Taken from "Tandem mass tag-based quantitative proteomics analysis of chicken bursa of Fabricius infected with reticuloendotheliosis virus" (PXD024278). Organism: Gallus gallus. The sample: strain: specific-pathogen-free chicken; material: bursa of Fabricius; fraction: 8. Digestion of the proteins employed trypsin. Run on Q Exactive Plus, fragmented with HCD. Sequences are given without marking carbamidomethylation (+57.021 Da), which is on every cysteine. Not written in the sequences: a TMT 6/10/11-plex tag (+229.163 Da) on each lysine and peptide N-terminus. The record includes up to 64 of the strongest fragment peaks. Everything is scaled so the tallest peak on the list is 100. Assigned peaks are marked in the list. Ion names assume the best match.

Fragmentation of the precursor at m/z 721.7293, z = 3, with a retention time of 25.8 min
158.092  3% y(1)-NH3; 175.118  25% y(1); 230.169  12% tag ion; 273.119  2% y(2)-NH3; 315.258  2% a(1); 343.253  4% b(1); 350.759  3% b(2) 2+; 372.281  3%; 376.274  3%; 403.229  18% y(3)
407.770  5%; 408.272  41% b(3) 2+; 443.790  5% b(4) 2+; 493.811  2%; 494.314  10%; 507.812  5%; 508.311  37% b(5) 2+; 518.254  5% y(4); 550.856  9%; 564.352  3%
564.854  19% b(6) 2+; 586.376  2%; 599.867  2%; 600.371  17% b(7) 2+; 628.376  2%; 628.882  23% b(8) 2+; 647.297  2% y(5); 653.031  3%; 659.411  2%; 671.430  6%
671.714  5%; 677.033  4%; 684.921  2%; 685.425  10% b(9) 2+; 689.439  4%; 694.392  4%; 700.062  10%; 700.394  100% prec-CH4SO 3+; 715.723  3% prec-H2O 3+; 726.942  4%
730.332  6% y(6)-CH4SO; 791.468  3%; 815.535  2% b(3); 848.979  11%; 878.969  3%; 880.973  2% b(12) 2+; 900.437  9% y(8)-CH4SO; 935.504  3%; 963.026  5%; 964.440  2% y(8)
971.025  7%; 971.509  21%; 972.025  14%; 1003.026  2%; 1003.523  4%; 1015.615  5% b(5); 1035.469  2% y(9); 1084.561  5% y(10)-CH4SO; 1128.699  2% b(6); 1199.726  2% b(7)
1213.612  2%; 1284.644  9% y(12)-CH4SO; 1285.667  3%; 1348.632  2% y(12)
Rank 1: LKDAEIAGLM[Oxidation]EDLDR
How sure: 99%
Formula: C87[13C]8H161N21[15N]2O31S
Cleavages seen: 13 of 14
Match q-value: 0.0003
Organism: Gallus gallus
Neutral mass: 2162.166 Da
Order taken from the database: L13-D14